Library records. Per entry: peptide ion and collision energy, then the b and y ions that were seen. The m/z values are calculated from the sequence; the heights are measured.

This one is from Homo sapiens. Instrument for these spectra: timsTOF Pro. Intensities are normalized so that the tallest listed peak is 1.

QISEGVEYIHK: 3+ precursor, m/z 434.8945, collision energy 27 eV
```
397.26; 1.00 y3
689.36; 0.55 y5
560.32; 0.50 y4
788.43; 0.45 y6
845.45; 0.33 y7
284.17; 0.29 y2
```

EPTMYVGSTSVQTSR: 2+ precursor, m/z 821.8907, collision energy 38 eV
```
778.41; 1.00 y7
1021.53; 0.68 y10
328.15; 0.66 b3
459.19; 0.54 b4
966.42; 0.52 b9
721.32; 0.51 b6
491.26; 0.49 y4
622.25; 0.46 b5
865.44; 0.40 y8
677.36; 0.38 y6
922.46; 0.38 y9
1315.63; 0.36 y12
1184.59; 0.30 y11
590.33; 0.29 y5
1416.68; 0.21 y13
363.20; 0.05 y3
```

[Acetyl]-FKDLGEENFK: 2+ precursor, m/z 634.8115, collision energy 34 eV
```
723.33; 1.00 y6
433.21; 0.92 b3
318.18; 0.91 b2
836.41; 0.68 y7
975.44; 0.64 b8
1122.51; 0.63 b9
546.29; 0.52 b4
951.44; 0.50 y8
861.40; 0.32 b7
408.22; 0.25 y3
```

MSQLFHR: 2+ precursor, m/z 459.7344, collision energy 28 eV
```
787.42; 1.00 y6
459.25; 0.90 y3
312.18; 0.62 y2
572.33; 0.61 y4
700.39; 0.37 y5
```

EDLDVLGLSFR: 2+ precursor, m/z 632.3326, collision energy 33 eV
```
692.41; 1.00 y6
579.32; 0.73 y5
409.22; 0.68 y3
358.16; 0.62 b3
791.48; 0.56 y7
473.19; 0.54 b4
1019.59; 0.54 y9
522.30; 0.42 y4
906.50; 0.24 y8
572.26; 0.10 b5
```

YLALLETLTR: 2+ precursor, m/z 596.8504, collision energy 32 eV
```
619.34; 1.00 y5
916.55; 0.87 y8
490.30; 0.59 y4
732.43; 0.48 y6
1029.63; 0.39 y9
389.25; 0.37 y3
574.36; 0.36 b5
277.15; 0.29 b2
348.19; 0.28 b3
845.51; 0.21 y7
917.53; 0.18 b8
```

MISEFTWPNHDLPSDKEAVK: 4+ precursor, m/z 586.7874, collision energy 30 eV
```
942.47; 1.00 y16²⁺
873.47; 0.76 y8
1238.64; 0.64 y11
1101.58; 0.55 y10
725.37; 0.54 y13²⁺
689.38; 0.49 y6
986.55; 0.49 y9
1050.51; 0.18 y18²⁺
```

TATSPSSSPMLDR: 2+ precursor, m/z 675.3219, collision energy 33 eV
```
989.47; 1.00 y9
718.36; 0.96 y6
631.32; 0.71 y5
805.39; 0.70 y7
274.14; 0.55 b3
1177.55; 0.53 y11
892.42; 0.45 y8
1076.50; 0.45 y10
545.26; 0.43 b6
```

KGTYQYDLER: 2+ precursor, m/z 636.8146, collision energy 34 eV
```
1144.53; 1.00 y9
695.34; 0.81 y5
417.25; 0.60 y3
1087.51; 0.60 y8
1098.51; 0.59 b9
532.27; 0.49 y4
856.38; 0.44 b7
823.39; 0.33 y6
986.46; 0.15 y7
287.17; 0.07 b3
```

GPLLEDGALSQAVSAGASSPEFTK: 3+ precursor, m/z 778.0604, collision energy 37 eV
```
923.45; 1.00 y9
866.46; 0.53 b9
795.39; 0.46 y7
497.75; 0.40 y10²⁺
994.48; 0.38 y10
1081.52; 0.37 y11
268.17; 0.34 b3
621.32; 0.33 y5
510.29; 0.32 b5
524.27; 0.30 y4
976.47; 0.29 y20²⁺
708.36; 0.28 y6
753.38; 0.25 b8
690.34; 0.22 y14²⁺
682.34; 0.21 b7
1251.66; 0.21 b13
1180.58; 0.20 y12
625.32; 0.19 b6
395.23; 0.18 y3
953.49; 0.18 b10
1251.62; 0.15 y13
1081.55; 0.12 b11
1152.59; 0.11 b12
866.43; 0.10 y8
1379.68; 0.09 y14
```

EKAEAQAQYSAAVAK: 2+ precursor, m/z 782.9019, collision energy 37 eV
```
657.32; 1.00 b6
388.26; 0.96 y4
709.39; 0.89 y7
529.26; 0.84 b5
1236.62; 0.68 y12
1107.58; 0.63 y11
1435.75; 0.58 y14
1418.69; 0.56 b14
329.18; 0.55 b3
1036.54; 0.47 y10
908.48; 0.39 y9
837.45; 0.31 y8
1177.55; 0.31 b11
1307.66; 0.25 y13
728.36; 0.22 b7
```